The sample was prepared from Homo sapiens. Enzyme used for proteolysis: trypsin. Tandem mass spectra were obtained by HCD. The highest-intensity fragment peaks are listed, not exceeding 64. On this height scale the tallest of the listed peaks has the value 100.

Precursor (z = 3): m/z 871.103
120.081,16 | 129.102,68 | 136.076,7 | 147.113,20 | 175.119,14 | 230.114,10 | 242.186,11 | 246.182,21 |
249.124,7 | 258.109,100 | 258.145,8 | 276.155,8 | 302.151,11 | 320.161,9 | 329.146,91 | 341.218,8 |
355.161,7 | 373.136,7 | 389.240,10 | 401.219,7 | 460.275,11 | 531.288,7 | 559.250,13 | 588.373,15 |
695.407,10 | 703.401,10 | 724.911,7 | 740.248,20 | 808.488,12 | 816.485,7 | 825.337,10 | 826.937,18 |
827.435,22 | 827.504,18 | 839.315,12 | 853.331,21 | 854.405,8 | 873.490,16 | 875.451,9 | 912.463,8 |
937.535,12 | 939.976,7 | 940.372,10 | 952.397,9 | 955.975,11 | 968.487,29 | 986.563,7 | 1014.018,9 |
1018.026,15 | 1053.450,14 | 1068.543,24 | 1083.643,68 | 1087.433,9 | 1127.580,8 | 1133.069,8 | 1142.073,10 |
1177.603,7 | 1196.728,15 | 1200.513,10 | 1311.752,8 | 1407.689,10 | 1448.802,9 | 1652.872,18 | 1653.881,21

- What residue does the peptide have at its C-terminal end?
  Lysine, K.

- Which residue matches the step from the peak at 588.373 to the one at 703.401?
  Measured gap 115.028 versus residue mass 115.027: a match to aspartate (D).

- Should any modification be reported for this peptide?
  Yes, the peptide carries carbamylation on the N-terminus.

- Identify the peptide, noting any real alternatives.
  (+43.01)-DVAFTVGEGEDHDIPIGIDKALEK (prob. 99%)

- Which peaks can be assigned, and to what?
  b2+ 258.109, b3+ 329.146, y1-H2O+ 129.102, y10+ 1083.643, y18++ 968.487, y20++ 1068.543, y1+ 147.113, immonium F 120.081, y5+ 588.373, y19++ 1018.026, y11+ 1196.728, b5-H2O+ 559.250, internal AFT-H2O 302.151, y4+ 460.275, a2+ 230.114, y6+ 703.401, y21++ 1142.073, y3+ 389.240, y16++ 875.451, y13+ 1448.802, internal AFT 320.161, y21-H2O++ 1133.069, y2+ 276.155, y12+ 1311.752, y2-H2O+ 258.145, y22++ 1177.603, internal FT 249.124, y13++ 724.911, y7+ 816.485, y17++ 939.976, internal GEGE 373.136

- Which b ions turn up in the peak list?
  b2 and b3.

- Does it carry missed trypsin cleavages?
  1, after K20.

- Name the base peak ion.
  What appears at m/z 258.109 is b2+, namely the first 2 residues (DV), charge 1+.

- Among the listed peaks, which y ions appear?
  y1, y2, y3, y4, y5, y6, y7, y10, y11, y12, y13, y16, y17, y18, y19, y20, y21 and y22.